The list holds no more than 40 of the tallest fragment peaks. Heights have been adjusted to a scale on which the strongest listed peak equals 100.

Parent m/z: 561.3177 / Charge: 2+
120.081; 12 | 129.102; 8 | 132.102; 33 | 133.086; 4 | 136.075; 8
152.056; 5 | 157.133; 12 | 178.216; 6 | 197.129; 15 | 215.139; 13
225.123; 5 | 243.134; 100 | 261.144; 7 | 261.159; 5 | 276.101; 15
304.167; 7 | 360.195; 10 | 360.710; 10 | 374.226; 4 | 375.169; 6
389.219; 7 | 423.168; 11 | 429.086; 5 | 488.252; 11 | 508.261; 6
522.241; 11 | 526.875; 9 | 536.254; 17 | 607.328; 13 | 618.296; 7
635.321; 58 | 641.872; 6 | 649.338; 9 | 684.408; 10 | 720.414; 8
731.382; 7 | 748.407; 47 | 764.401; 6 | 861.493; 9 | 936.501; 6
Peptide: IVM[Oxidation]QFILEL
Match confidence: 98%
Competing matches: n/a
Formula: C53H88N10O14S
Precursor mass error: +0.6 ppm
Explained intensity: 75%
Bonds covered: 6 of 8
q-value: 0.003
Protein match: Hsp90 co-chaperone Cdc37 (CDC37, Q16543)
Protein positions: 214-222
Organism: Homo sapiens
Peaks accounted for:
m/z 243.134: y2-18
m/z 635.321: b5
m/z 748.407: b6
m/z 132.102: y1
m/z 536.254: internal-M[Oxidation]QFI
m/z 276.101: internal-M[Oxidation]Q
m/z 607.328: a5
m/z 120.081: F immonium
m/z 488.252: b4
m/z 423.168: internal-M[Oxidation]QF
m/z 522.241: internal-VM[Oxidation]QF
m/z 360.195: b3
m/z 684.408: b6-64
m/z 861.493: b7
m/z 720.414: a6
m/z 618.296: b5-17
m/z 261.144: y2
m/z 731.382: b6-17
m/z 389.219: internal-QFI
m/z 375.169: internal-VM[Oxidation]Q
m/z 261.159: internal-FI
m/z 374.226: y3

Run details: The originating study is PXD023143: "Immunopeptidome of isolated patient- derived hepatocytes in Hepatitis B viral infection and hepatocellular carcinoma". The sample analysed here came from Homo sapiens. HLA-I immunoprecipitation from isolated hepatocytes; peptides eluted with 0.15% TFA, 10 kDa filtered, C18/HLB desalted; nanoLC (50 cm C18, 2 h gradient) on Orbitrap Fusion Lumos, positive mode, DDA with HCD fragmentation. The sample: extract: HLA-I bound peptides (immunoprecipitation). Prep note: protease digestion skipped. Instrument and fragmentation method: Orbitrap Fusion Lumos, HCD.